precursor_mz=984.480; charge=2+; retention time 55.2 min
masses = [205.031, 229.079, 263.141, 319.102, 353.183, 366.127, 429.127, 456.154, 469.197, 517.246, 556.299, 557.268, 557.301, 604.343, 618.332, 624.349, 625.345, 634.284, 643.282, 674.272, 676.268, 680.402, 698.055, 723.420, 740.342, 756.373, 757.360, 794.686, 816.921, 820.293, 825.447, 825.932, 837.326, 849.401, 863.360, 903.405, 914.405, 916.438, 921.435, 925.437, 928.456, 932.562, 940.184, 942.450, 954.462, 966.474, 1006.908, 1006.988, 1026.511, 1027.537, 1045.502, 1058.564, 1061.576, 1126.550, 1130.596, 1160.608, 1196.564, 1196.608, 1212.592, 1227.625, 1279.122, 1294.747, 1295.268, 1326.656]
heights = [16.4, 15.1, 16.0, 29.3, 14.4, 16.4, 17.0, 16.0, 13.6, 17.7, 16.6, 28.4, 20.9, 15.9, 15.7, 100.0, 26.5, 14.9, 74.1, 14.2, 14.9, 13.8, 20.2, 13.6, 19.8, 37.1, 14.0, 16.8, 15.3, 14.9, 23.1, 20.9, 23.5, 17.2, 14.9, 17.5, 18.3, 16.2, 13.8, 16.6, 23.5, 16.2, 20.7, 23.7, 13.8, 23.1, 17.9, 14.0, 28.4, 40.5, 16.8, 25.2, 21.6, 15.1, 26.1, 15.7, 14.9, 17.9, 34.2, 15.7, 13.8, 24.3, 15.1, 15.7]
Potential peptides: {"[Carbamidomethyl]-TC[Carbamidomethyl]PVQLWVDSTPPPGTR": "30%", "other": "70%"}
Peak annotations: 624.349 (y_6), 1026.511 (y_10), 1212.592 (y_11), 825.447 (y_15²⁺), 319.102 (b_2), 643.282 (b_5), 756.373 (b_6), 942.450 (b_7), 816.921 (y_15-NH3²⁺), 925.437 (b_7-NH3), 353.183 (internal PPGT), 723.420 (internal PVQLWV)

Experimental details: The sample under study is from Homo sapiens. The enzyme used for digestion was trypsin.